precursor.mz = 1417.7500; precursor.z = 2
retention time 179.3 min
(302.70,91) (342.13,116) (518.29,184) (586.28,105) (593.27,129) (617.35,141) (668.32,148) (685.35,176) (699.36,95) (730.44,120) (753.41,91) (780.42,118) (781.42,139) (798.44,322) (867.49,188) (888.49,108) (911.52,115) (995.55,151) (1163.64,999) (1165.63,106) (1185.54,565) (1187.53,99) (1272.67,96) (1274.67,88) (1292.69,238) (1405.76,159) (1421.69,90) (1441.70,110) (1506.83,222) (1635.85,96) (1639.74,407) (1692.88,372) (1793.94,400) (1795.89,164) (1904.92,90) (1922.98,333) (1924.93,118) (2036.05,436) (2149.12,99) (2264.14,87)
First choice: VLGETANILETGETLEPAGAHLVLEEK via the M+1 peak
Reliability: 90%
Modifications: none; Elemental formula: C124H205N31O44; Monoisotopic mass: 2832.4757 Da; Intensity explained: 66%; Cleavages seen: 15 of 26; From protein: A-kinase anchor protein 12 (AKAP12, Q02952); Protein's organism: Homo sapiens; Measured neutral mass: 2833.485 Da (M+1 peak); Order taken from the database: V1-N7, P17-A18, G19-A20, L24-K27
What each peak is:
mz,ion
1163.64,y11
2036.05,y19
1793.94,y17
1692.88,y16
1922.98,y18
798.44,b8
1292.69,y12
1506.83,y14
867.49,y7
518.29,y4
685.35,b7
1405.76,y13
995.55,y9
668.32,b7-NH3
617.35,y5
781.42,b8-NH3
730.44,y6
780.42,b8-H2O
911.52,b9
2149.12,y20
1635.85,y15
1274.67,y12-H2O

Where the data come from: The sample derives from Homo sapiens. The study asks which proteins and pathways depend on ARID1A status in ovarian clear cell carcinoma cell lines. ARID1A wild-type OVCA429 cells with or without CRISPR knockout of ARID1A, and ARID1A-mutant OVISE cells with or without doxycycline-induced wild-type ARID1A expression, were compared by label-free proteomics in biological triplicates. Conditions of this sample: strain: OVISE; material: cultured cells; genotype: ARID1A mutant with tet-inducible wild-type ARID1A; treatment: vehicle (DMSO); time: 96 h; medium: RPMI 1640 with 10% fetal calf serum. The peptides result from digestion with trypsin. Method used for fragmentation: HCD.